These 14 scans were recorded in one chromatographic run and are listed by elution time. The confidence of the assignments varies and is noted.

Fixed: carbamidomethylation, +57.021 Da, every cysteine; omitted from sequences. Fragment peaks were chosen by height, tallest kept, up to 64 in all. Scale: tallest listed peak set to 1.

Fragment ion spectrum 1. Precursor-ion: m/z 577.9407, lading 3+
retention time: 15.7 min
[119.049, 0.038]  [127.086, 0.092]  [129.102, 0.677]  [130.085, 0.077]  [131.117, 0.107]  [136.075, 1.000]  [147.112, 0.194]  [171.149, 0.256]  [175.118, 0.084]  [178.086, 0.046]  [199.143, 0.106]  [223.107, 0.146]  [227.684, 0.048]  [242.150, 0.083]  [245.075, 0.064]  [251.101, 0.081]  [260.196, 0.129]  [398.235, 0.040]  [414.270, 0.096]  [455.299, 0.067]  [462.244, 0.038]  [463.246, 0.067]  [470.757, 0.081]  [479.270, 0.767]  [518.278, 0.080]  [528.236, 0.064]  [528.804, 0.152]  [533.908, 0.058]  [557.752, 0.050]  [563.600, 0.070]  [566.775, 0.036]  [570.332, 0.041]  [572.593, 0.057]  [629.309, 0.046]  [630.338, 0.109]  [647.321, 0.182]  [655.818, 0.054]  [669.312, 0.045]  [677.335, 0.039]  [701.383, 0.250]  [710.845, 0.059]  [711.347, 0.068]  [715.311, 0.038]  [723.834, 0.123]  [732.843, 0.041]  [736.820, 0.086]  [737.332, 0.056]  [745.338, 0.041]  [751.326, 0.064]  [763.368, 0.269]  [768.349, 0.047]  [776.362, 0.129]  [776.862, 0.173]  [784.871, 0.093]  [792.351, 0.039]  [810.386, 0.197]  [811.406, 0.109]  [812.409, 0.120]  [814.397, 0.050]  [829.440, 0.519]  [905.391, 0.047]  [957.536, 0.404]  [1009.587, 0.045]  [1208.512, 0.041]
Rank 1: YSQKEDK[+43.0058]YEEEIK
Assignment confidence: 90%
Could also be: none
Precursor mass error: +0.2 ppm; Protein: Tropomyosin alpha-3 chain (TPM3, P06753); Observed mass: 1730.800 Da
Explained peaks:
y1-H2O: 129.102
y1-NH3: 130.085
imm(Y): 136.075
y1: 147.112
a2: 223.107
b2: 251.101
y2: 260.196
y4: 518.278
y5-H2O: 629.309
y5: 647.321
y10++: 677.335
y11-NH3++: 732.843
b11++: 736.820
b6: 751.326
y12-NH3++: 776.362
y12-NH3++ M+1: 776.862
y12++: 784.871
y6: 810.386
b7-NH3: 905.391
y9-NH3: 1208.512

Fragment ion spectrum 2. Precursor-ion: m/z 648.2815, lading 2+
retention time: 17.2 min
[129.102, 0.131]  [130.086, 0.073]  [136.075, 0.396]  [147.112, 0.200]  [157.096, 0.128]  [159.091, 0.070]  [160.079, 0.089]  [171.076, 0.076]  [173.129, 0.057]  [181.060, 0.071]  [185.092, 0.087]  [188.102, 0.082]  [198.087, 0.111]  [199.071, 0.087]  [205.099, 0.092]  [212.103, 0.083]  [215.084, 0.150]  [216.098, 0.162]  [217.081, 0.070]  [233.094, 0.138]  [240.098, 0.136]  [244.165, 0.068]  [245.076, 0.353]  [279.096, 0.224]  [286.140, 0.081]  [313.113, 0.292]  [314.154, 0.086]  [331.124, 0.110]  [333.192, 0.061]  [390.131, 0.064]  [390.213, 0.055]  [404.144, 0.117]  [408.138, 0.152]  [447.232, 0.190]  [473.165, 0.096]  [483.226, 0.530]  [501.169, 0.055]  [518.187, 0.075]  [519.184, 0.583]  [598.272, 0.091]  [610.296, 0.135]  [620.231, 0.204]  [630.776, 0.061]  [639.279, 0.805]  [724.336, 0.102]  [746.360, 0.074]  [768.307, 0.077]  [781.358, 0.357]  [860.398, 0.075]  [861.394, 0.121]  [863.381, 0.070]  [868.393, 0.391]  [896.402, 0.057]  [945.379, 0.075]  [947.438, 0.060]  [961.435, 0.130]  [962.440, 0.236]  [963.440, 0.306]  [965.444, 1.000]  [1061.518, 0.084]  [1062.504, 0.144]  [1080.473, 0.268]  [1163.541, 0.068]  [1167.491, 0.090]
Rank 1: QSDPSGNYGGWK
Assignment confidence: 99%
Could also be: none
Precursor mass error: -7.2 ppm; Protein: Proteasome subunit alpha type-4 (PSMA4, P25789); Observed mass: 1294.548 Da; Specificity: one end was not made by the enzyme
Explained peaks:
y1-H2O: 129.102
y1-NH3: 130.086
imm(Y): 136.075
y1: 147.112
int(PS-CO): 157.096
imm(W): 159.091
int(PS): 185.092
a2: 188.102
b2-H2O: 198.087
b2-NH3: 199.071
b2: 216.098
b3-H2O: 313.113
b3: 331.124
y2: 333.192
y3: 390.213
y4: 447.232
y9++: 483.226
y5: 610.296
p-H2O++: 639.279
y6: 724.336
y7: 781.358
y8: 868.393
y9-H2O: 947.438
y9: 965.444
y10: 1080.473
y11: 1167.491

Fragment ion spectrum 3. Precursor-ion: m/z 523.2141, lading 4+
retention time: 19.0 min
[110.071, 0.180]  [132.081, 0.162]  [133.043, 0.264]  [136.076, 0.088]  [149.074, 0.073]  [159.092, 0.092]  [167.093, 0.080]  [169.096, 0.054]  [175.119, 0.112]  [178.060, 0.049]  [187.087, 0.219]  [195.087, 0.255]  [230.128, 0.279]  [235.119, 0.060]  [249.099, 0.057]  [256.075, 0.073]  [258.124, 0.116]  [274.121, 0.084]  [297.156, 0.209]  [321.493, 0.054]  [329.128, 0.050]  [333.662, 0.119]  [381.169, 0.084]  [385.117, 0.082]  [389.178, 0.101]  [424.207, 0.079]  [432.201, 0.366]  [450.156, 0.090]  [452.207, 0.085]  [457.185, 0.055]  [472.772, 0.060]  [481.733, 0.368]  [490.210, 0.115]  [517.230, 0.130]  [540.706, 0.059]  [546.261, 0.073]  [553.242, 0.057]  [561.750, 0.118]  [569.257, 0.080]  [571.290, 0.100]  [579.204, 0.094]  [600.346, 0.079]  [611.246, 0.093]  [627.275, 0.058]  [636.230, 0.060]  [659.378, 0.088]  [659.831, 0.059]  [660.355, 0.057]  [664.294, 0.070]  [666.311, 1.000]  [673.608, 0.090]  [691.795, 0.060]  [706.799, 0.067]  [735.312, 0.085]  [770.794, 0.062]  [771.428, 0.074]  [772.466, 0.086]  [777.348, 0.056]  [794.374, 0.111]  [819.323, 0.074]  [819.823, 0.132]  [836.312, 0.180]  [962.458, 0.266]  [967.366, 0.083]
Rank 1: unassigned
Observed mass: 2088.827 Da

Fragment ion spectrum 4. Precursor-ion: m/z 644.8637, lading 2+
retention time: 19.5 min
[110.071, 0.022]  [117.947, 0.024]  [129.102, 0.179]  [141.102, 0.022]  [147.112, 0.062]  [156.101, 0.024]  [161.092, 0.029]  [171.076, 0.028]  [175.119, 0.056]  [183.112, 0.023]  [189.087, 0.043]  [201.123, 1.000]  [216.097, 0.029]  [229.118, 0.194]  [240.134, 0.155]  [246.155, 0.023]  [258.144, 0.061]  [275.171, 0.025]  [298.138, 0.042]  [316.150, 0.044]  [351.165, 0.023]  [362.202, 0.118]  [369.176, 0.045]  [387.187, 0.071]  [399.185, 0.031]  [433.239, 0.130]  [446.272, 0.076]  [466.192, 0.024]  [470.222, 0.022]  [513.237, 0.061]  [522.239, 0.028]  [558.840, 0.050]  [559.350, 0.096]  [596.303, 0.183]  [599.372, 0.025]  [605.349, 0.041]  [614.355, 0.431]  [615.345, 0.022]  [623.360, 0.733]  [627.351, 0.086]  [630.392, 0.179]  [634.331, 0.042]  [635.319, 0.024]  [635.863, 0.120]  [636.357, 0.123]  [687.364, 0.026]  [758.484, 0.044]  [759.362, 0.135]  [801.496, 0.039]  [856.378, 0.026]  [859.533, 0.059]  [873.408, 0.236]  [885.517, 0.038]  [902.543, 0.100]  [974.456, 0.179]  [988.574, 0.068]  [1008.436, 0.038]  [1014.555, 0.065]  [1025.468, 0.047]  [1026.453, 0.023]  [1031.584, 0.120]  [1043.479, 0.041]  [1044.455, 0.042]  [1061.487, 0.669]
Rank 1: EKETK[+43.0058]ALSLAR
Assignment confidence: 85%
Could also be: none
Precursor mass error: -1.4 ppm; Observed mass: 1287.713 Da
Explained peaks:
y1: 175.119
b2-H2O: 240.134
y2: 246.155
b2: 258.144
b3-H2O: 369.176
b3: 387.187
y4: 446.272
b4-H2O: 470.222
y5: 559.350
y6: 630.392
p-H2O++: 635.863
p-NH3++: 636.357
y7: 801.496
y8-NH3: 885.517
y8: 902.543
y9-NH3: 1014.555
y9: 1031.584

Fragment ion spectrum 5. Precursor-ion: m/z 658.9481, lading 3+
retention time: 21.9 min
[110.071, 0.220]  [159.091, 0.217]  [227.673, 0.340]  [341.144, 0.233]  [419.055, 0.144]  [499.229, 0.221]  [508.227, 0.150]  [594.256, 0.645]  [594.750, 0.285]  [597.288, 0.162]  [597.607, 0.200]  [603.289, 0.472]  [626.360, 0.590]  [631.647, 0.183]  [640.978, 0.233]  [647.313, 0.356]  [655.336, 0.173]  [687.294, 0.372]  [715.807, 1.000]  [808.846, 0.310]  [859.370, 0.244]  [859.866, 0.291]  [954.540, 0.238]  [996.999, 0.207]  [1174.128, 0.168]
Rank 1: EQTWGWGDGSSHGSQAER
Assignment confidence: 90%
Could also be: none
Precursor mass error: -1.4 ppm; Protein: Apolipoprotein B receptor (APOBR, Q0VD83); Observed mass: 1973.822 Da; Specificity: one end was not made by the enzyme
Explained peaks:
imm(H): 110.071
imm(W): 159.091
b3-H2O: 341.144
y10-H2O++: 499.229
y10++: 508.227
y12++: 594.256
y6: 647.313
y13++: 687.294
y14++: 715.807
y15++: 808.846
y16++: 859.370
y16++ M+1: 859.866

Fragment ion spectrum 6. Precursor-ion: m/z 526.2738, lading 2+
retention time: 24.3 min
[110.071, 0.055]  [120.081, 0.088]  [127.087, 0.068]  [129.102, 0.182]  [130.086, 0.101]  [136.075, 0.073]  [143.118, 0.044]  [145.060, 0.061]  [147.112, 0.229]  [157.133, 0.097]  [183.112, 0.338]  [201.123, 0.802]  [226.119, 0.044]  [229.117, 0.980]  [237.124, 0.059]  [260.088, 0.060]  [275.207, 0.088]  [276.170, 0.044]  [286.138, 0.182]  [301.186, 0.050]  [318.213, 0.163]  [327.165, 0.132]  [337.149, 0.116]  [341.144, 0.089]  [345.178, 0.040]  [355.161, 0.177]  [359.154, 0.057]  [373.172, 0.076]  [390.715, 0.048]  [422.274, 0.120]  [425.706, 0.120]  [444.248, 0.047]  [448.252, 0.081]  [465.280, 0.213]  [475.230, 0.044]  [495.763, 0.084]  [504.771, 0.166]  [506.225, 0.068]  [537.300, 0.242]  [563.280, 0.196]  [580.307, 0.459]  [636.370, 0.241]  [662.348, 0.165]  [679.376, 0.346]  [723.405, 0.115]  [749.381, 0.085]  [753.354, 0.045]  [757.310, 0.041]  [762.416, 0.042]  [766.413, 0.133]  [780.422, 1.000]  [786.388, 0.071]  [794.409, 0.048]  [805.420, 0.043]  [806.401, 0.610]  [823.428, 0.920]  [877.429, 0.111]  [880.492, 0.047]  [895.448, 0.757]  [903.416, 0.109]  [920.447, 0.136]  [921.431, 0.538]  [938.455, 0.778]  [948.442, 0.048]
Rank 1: LDGSVDFK[+43.0058]K
Assignment confidence: 90%
Could also be: none
Precursor mass error: -1.5 ppm; Protein: Fibrinogen gamma chain (FGG, P02679); Observed mass: 1050.533 Da
Explained peaks:
imm(F): 120.081
y1-H2O: 129.102
y1-NH3: 130.086
int(GS): 145.060
y1: 147.112
a2: 201.123
b2: 229.117
int(DGS): 260.088
b3: 286.138
y2-NH3: 301.186
y2: 318.213
a4: 345.178
b4-H2O: 355.161
int(DGSV): 359.154
b4: 373.172
y3-NH3: 448.252
y3: 465.280
y4-NH3: 563.280
y4: 580.307
y5-NH3: 662.348
y5: 679.376
y6-NH3: 749.381
y6: 766.413
y7-H2O: 805.420
y7-NH3: 806.401
y7: 823.428
y8-H2O: 920.447
y8-NH3: 921.431
y8: 938.455

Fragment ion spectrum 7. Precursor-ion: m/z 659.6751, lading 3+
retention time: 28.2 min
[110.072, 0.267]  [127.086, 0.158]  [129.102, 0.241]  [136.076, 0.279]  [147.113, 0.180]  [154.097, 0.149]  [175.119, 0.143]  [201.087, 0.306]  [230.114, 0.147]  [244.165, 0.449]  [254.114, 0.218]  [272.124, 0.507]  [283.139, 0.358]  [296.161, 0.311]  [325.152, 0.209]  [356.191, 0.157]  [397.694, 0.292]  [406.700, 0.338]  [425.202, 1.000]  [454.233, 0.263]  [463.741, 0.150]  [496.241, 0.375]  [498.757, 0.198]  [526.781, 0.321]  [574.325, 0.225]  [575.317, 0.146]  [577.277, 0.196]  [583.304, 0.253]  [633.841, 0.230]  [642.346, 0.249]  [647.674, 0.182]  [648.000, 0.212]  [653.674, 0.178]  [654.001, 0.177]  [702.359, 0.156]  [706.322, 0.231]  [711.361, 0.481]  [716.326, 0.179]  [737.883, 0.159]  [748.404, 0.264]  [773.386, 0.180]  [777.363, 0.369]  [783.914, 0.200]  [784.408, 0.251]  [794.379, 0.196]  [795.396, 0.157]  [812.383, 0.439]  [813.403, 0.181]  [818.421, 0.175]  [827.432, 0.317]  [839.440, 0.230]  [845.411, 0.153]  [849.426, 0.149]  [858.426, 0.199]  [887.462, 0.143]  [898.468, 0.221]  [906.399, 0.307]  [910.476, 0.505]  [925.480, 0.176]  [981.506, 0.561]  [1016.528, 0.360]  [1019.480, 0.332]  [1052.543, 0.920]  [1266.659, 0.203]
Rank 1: no confident match
Observed mass: 1976.003 Da

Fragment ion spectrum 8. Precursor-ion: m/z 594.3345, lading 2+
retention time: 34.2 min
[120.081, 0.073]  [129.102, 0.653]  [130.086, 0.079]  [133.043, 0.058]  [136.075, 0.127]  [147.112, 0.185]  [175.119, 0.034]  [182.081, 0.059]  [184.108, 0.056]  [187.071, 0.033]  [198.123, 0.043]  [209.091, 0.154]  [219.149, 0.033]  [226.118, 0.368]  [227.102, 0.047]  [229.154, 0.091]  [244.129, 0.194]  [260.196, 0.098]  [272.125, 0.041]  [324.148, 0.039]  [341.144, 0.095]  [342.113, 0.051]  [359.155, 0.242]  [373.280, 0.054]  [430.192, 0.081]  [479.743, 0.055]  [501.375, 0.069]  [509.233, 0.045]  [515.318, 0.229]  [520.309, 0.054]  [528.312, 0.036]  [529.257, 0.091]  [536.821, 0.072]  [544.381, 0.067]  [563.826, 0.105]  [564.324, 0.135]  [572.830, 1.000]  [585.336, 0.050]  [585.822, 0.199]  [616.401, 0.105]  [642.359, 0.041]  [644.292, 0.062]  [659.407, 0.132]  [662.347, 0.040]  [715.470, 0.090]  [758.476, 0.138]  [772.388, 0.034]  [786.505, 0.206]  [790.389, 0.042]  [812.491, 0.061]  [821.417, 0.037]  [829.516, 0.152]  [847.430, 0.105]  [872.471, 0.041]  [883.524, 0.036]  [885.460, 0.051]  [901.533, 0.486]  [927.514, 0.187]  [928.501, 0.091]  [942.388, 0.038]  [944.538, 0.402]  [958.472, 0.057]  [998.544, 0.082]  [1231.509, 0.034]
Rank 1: DKDAVDK[+43.0058]LLK
Assignment confidence: 90%
Could also be: none
Precursor mass error: -1.1 ppm; Protein: Protein S100-P (S100P, P25815); Observed mass: 1186.654 Da
Explained peaks:
y1-H2O: 129.102
y1-NH3: 130.086
y1: 147.112
b2-H2O: 226.118
b2-NH3: 227.102
b2: 244.129
y2: 260.196
b3-H2O: 341.144
b3: 359.155
y3: 373.280
b4: 430.192
y9-NH3++: 528.312
b5: 529.257
y9++: 536.821
y4: 544.381
p-NH3++: 585.822
b6: 644.292
y5: 659.407
y6: 758.476
y7-NH3: 812.491
y7: 829.516
y8-NH3: 927.514
y8: 944.538

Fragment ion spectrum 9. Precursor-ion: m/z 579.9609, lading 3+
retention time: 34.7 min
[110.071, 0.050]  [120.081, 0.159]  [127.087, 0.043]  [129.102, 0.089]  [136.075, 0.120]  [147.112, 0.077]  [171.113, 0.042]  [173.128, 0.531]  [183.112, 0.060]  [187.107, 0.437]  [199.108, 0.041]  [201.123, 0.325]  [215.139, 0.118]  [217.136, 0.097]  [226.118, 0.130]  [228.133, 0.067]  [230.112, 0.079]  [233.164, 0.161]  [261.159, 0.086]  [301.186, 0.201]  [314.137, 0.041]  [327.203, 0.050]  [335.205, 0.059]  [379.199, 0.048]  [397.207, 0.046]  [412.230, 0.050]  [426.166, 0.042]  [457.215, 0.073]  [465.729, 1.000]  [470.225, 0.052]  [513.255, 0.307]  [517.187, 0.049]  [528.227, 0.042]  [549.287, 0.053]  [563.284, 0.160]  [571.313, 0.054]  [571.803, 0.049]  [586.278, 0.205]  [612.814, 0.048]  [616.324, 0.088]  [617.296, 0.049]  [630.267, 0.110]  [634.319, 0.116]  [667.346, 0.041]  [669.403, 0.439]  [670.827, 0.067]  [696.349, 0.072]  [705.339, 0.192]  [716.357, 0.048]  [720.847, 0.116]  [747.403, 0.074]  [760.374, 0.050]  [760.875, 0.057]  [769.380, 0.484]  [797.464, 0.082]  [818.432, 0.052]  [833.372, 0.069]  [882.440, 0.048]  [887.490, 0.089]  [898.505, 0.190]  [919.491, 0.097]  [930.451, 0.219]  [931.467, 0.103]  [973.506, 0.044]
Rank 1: TVPTDVDKWFHHQK
Assignment confidence: 99%
Could also be: none
Precursor mass error: -1.5 ppm; Protein: Inorganic pyrophosphatase (PPA1, Q15181); Observed mass: 1736.861 Da; Specificity: one end was not made by the enzyme
Explained peaks:
imm(H): 110.071
imm(F): 120.081
y1-H2O: 129.102
y1: 147.112
a2: 173.128
b2-H2O: 183.112
b2: 201.123
y3: 412.230
b9-NH3++: 513.255
int(PTDVD): 528.227
y4: 549.287
y8++: 563.284
y9++: 612.814
y5: 696.349
y11++: 720.847
y12-H2O++: 760.374
y12-NH3++: 760.875
y12++: 769.380
y6: 882.440

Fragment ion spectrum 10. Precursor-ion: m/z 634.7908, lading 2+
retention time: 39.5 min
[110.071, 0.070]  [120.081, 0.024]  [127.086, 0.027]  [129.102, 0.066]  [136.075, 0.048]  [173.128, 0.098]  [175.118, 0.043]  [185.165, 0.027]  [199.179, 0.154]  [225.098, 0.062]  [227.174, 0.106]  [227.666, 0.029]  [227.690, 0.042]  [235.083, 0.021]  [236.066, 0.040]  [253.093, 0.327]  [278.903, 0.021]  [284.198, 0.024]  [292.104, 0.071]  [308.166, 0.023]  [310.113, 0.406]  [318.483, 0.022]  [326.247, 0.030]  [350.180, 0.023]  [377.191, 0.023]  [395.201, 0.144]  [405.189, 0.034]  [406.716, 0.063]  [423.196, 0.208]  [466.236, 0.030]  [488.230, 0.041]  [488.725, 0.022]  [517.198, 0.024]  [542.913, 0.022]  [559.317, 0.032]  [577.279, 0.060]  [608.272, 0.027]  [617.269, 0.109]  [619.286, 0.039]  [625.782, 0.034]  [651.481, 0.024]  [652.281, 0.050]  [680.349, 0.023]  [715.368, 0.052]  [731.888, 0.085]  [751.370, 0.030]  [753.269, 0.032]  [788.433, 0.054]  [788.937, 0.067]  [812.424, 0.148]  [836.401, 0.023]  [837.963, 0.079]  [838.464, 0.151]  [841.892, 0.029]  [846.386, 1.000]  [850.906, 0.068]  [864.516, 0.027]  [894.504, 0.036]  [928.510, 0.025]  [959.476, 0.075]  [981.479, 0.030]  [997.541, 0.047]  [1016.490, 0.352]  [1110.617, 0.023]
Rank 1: DHGLPGYN[-17.0265]AWR
Assignment confidence: 60%
Could also be: none
Observed mass: 1267.567 Da
Explained peaks:
imm(H): 110.071
imm(Y): 136.075
y1: 175.118
a2: 225.098
b2-H2O: 235.083
b2: 253.093
b3-H2O: 292.104
b3: 310.113
a4: 395.201
b4-H2O: 405.189
b4: 423.196
p-H2O++: 625.782
y7: 846.386
y8: 959.476
y9: 1016.490

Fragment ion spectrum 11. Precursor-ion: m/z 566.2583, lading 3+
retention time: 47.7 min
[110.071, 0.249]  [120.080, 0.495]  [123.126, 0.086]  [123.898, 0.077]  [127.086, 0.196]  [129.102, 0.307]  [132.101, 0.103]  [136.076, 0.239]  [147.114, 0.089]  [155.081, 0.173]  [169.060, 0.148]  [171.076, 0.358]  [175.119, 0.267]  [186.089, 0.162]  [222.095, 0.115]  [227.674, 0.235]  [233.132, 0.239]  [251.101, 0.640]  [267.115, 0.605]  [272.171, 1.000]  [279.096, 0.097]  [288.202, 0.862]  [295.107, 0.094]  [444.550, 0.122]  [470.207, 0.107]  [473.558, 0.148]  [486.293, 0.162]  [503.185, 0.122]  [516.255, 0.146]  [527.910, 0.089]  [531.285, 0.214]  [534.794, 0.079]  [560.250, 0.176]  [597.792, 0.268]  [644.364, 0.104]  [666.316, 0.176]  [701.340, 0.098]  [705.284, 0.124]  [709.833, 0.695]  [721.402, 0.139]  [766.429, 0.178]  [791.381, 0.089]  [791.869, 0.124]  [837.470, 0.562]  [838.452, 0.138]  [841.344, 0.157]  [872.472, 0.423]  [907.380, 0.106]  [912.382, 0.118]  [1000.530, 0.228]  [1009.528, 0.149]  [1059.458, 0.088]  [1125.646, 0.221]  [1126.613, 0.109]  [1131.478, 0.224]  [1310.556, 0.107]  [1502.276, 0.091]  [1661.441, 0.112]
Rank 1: unknown
Observed mass: 1695.753 Da

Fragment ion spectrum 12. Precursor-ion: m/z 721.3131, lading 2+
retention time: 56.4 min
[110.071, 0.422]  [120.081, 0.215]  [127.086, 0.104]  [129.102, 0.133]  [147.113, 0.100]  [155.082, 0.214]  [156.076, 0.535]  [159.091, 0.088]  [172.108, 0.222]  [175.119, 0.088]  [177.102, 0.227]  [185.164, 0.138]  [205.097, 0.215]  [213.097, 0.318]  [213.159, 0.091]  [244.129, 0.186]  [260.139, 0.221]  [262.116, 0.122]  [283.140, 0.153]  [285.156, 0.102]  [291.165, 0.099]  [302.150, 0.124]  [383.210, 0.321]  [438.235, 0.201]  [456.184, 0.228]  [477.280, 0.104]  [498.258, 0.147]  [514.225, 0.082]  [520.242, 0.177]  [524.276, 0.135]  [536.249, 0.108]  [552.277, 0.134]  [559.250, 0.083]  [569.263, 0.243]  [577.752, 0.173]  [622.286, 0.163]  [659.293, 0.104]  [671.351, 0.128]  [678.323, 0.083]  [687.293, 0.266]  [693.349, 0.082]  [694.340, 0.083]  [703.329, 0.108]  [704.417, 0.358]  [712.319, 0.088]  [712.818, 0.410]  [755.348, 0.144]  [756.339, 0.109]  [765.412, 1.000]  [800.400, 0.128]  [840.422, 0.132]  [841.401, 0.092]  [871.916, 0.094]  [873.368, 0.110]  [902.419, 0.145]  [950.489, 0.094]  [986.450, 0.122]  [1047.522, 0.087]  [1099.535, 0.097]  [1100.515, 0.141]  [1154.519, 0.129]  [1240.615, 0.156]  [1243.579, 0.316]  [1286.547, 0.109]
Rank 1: TWDHFWLNEGH
Assignment confidence: 99%
Could also be: none
Precursor mass error: -6.6 ppm; Protein: Leukotriene A-4 hydrolase (LTA4H, P09960); Observed mass: 1440.612 Da; Specificity: one end was not made by the enzyme
Explained peaks:
imm(H): 110.071
imm(F): 120.081
y1: 156.076
imm(W): 159.091
y2: 213.097
a2: 260.139
y4: 456.184
y8++: 520.242
y5: 569.263
y9++: 577.752
a5: 659.293
b5: 687.293
p-H2O++: 712.319
p-NH3++: 712.818
y6: 755.348
b6: 873.368
y7: 902.419
b7: 986.450
b8: 1100.515
y9: 1154.519
b10: 1286.547

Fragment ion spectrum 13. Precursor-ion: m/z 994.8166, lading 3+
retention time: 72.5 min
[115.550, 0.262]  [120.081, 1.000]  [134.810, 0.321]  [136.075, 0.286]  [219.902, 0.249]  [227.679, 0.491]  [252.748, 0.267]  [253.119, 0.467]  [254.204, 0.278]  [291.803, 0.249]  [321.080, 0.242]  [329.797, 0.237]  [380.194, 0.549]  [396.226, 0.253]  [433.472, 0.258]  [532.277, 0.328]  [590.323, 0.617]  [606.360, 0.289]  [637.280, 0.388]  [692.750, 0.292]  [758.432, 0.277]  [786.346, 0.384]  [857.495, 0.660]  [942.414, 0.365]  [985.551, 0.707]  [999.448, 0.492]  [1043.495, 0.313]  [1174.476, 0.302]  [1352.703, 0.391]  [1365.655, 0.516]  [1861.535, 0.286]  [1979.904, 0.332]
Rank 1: GPPQPLPAVQPSGPINMEETRPEGSYFS
Assignment confidence: 90%
Could also be: none
Precursor mass error: +1.7 ppm; Protein: PALM2-AKAP2 fusion protein (PALM2AKAP2, Q9Y2D5); Observed mass: 2981.428 Da; Specificity: one end was not made by the enzyme
Explained peaks:
imm(F): 120.081
imm(Y): 136.075
y2: 253.119
b4: 380.194
int(PAVQ): 396.226
b6: 590.323
int(PLPAVQ): 606.360
b8: 758.432
y7: 786.346
b9: 857.495
y8: 942.414
b10: 985.551
y18++: 999.448
y9: 1043.495
b26++: 1365.655
y18-H2O: 1979.904

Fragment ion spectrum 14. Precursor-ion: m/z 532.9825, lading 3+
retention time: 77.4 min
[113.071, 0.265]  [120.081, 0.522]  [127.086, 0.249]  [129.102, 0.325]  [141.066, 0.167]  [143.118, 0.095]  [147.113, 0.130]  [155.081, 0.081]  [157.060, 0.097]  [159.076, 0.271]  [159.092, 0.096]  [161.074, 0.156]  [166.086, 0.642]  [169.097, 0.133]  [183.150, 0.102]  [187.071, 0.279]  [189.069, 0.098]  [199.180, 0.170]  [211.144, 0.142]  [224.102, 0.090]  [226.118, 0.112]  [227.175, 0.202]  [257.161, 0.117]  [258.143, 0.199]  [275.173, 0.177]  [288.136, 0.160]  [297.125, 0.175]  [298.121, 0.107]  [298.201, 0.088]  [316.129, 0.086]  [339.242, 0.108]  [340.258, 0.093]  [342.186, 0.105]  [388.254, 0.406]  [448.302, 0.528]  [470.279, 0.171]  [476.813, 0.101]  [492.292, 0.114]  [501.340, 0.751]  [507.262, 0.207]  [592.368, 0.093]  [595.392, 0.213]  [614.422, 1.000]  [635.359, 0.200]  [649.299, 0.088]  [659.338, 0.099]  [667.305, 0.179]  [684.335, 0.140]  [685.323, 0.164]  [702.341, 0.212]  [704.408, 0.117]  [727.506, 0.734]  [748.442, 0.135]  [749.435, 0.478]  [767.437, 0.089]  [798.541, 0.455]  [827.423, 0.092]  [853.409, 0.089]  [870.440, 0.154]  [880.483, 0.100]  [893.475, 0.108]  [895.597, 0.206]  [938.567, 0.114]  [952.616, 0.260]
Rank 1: GESK[+43.0058]SLGPALLLLQK
Assignment confidence: 90%
Could also be: none
Precursor mass error: +0.6 ppm; Protein: Matrix metalloproteinase-9 (MMP9, P14780); Observed mass: 1595.926 Da
Explained peaks:
int(GP-CO): 127.086
y1-H2O: 129.102
y1: 147.113
int(GP): 155.081
a2: 159.076
int(PA): 169.097
b2: 187.071
int(LL-CO): 199.180
int(GPA): 226.118
int(LL): 227.175
y2-H2O: 257.161
y2-NH3: 258.143
y2: 275.173
int(LLL): 340.258
y3: 388.254
y8++: 448.302
y9++: 476.813
y4: 501.340
y5: 614.422
b7-H2O: 684.335
b7: 702.341
y6: 727.506
y7: 798.541
b9-NH3: 853.409
b9: 870.440
y8: 895.597
y9: 952.616

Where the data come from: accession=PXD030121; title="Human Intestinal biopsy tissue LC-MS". Taxon: Homo sapiens. The sample: material: colon biopsy tissue; clinical group: severe ulcerative colitis; treatment: none (no infliximab history). Enzymatic digestion was performed using trypsin. Spectra were acquired by HCD fragmentation; the instrument was Orbitrap Exploris 480.